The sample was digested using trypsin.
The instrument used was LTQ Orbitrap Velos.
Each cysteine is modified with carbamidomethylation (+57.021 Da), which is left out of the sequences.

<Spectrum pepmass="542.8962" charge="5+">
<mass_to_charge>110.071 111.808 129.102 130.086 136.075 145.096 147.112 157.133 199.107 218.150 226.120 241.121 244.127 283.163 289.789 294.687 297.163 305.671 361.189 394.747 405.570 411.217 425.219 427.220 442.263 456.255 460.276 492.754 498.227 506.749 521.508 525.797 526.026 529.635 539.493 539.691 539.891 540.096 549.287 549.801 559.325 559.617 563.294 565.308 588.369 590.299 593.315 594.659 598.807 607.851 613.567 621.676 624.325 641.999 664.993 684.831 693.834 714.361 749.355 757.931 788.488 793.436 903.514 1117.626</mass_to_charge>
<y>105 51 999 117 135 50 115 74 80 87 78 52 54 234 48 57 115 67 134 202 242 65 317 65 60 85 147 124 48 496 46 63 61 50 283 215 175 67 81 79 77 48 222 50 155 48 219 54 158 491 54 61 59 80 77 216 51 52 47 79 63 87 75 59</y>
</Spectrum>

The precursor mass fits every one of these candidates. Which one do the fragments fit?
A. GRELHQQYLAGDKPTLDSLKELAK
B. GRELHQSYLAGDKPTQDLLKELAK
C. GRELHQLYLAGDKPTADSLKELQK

Chosen: A (GRELHQQYLAGDKPTLDSLKELAK).

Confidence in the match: 0.99
Identified fragments: y1-18 = 129.102, b8^2 = 506.749, y11^2 = 607.851, b7^2 = 425.219, p-17^5 = 539.493, y11^3 = 405.570, b9^2 = 563.294, b5 = 593.315, b12^2 = 684.831, p-17^5 M+1 = 539.691, y7^2 = 394.747, p-17^5 M+2 = 539.891, b10^2 = 598.807, y5 = 588.369, y4 = 460.276, imm. Y = 136.075, b6^2 = 361.189, y1-17 = 130.086, y1 = 147.112, b5^2 = 297.163, imm. H = 110.071, y2 = 218.150, y15^2 = 793.436, b4 = 456.255, int(PT) = 199.107, y14^2 = 757.931, y10^2 = 559.325, y8 = 903.514, p-17^5 M+3 = 540.096, int(PTLD) = 427.220, y7 = 788.488, y4-18 = 442.263, y10 = 1117.626, y5^2 = 294.687, int(DK) = 244.127, b10-17^2 = 590.299